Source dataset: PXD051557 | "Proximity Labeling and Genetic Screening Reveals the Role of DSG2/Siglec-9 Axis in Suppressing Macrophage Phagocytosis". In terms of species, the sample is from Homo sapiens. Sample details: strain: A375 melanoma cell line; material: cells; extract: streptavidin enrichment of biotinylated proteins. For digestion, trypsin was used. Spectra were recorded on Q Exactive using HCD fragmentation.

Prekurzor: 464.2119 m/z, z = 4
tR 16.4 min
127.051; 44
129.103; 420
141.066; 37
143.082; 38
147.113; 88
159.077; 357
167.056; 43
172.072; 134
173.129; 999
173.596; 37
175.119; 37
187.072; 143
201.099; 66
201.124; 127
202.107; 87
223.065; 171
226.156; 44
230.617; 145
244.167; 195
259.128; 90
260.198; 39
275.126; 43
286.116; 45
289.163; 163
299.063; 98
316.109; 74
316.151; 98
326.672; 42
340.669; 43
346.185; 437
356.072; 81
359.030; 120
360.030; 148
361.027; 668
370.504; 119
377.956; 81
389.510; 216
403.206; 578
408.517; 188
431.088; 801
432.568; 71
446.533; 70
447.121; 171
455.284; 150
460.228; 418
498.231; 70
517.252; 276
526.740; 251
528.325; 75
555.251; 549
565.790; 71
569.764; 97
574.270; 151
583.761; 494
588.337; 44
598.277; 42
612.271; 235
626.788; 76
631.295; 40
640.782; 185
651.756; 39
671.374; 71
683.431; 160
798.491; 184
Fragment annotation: 172.072 [int. GGG]; 173.596 [y4^2]; 175.119 [y1]; 202.107 [y5^2]; 230.617 [y6^2]; 259.128 [y7^2]; 289.163 [y3]; 316.151 [y9^2]; 340.669 [b6^2]; 346.185 [y4]; 370.504 [b13^3]; 389.510 [b14^3]; 403.206 [y5]; 408.517 [b15^3]; 446.533 [b17^3]; 460.228 [y6]; 498.231 [b11^2]; 517.252 [y7]; 526.740 [b12^2]; 555.251 [b13^2]; 574.270 [y8]; 583.761 [b14^2]; 612.271 [b15^2]; 631.295 [y9]; 640.782 [b16^2]
Peptide candidates:
1. MGRPTHSGGGGGGGGGGGGGGGGR, probability 0.99
Modifications: none
Chemical formula: C69H112N32O27S
Bond coverage: 13 of 23
Source protein: Transformer-2 protein homolog alpha (TRA2A, Q13595)
Species: Homo sapiens
Peptide ends: one end was not made by the enzyme
Residues whose order the peaks leave open: M1-H6, S7-G11